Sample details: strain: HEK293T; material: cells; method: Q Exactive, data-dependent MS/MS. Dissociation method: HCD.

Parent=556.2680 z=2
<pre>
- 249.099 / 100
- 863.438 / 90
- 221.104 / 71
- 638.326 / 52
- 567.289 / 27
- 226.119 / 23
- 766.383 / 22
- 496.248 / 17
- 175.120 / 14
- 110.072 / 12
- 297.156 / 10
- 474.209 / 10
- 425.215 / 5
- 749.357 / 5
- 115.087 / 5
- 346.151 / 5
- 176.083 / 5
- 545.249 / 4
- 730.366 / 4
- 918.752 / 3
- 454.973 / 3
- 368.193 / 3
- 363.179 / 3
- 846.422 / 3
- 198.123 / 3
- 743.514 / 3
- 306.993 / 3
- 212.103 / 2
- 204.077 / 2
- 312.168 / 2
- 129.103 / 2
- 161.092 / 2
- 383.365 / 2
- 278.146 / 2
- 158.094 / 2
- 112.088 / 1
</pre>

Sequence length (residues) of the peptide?
10 residues long.

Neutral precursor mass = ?
1110.521 Da, i.e. (m/z − 1.00728) × 2.

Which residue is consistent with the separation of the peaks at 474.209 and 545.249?
The two peaks differ by 71.040; this matches alanine (A), residue mass 71.037.

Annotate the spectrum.
y1 175.120 | y3 425.215 | y4 496.248 | y5 567.289 | y6 638.326 | y7 766.383 | y8 863.438 | b2 249.099 | b3 346.151 | b4 474.209 | b5 545.249 | y1-NH3 158.094 | y7-NH3 749.357 | a2 221.104 | int PQ-CO 198.123 | int PQ 226.119 | int PQA 297.156 | int HPQ 363.179 | int PQAA 368.193 | Imm-H 110.072 | Imm-R-NH3 112.088

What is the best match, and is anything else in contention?
(-17.03)-QHPQAAASYR 99%